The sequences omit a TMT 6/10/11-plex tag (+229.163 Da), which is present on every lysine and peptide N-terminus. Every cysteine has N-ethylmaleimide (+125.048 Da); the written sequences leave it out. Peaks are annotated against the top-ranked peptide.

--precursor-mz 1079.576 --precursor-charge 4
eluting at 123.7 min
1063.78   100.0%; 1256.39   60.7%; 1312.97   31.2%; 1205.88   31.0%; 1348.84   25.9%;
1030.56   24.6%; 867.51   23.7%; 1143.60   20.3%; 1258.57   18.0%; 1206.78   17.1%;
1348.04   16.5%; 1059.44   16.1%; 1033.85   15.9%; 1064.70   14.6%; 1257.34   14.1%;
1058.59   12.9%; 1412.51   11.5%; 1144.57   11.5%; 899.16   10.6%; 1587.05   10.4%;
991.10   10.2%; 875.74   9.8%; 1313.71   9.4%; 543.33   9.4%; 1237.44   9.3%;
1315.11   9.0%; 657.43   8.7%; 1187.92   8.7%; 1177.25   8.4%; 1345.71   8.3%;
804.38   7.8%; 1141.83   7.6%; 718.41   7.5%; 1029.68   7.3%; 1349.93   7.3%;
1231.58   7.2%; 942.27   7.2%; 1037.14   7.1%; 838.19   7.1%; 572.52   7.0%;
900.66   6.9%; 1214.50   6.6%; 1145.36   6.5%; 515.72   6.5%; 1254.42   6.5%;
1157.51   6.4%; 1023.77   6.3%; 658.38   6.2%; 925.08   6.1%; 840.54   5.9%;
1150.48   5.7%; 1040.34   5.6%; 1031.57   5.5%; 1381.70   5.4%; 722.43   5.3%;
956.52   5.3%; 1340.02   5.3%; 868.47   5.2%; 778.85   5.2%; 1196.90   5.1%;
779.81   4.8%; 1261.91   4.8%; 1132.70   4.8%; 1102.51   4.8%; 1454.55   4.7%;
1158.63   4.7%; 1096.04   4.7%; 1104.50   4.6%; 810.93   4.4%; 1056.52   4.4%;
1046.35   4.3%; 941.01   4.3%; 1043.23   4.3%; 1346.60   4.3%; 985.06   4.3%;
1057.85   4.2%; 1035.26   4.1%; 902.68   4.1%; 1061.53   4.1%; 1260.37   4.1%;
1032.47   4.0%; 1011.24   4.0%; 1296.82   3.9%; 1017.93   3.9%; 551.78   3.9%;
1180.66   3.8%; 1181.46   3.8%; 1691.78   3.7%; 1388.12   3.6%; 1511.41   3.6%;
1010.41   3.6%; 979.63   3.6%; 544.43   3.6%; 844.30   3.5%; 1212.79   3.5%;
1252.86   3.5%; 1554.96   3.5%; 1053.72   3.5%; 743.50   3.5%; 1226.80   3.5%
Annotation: y20^2 at 1256.39 | y21^2 at 1312.97 | y19^2 at 1205.88 | b7 at 1030.56 | b6 at 867.51 | b8 at 1143.60 | b22^2 or y32^3 at 1258.57 | y22^2 at 1348.04 | y15^2 at 1033.85 | y27^3 at 1058.59 | y24^2 at 1412.51 | b8 M+1 at 1144.57 | y22^3 at 899.16 | y27^2 at 1587.05 | y25^3 at 991.10 | y21^3 at 875.74 | b3 at 543.33 | b23^2 at 1315.11 | b4 at 657.43 | y30^3 at 1187.92 | y18^2 at 1177.25 | b10 at 1345.71 | y17^2 at 1141.83 | y8 at 1231.58 | b7 M+1 at 1031.57 | b6 M+1 at 868.47 | b10 M+1 at 1346.60 | b14 at 1691.78 | b3 M+1 at 544.43
Best hit: VVDNPIYLSDM[+15.9949]GAALTGAESHELQDVLEETNILKR, firm
Modifications: oxidation on M11 | Formula: C182[13C]8H310N46[15N]2O63S | Intensity explained: 44% | Source protein: Lon protease homolog, mitochondrial (Lonp1, Q8CGK3) | Residues: 313-347

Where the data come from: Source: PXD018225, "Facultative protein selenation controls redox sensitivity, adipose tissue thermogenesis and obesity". Material from Mus musculus was analysed. The protease here was trypsin. MS instrument: LTQ Orbitrap Velos | fragmentation: CID. Fragment tolerance: 0.5 m/z.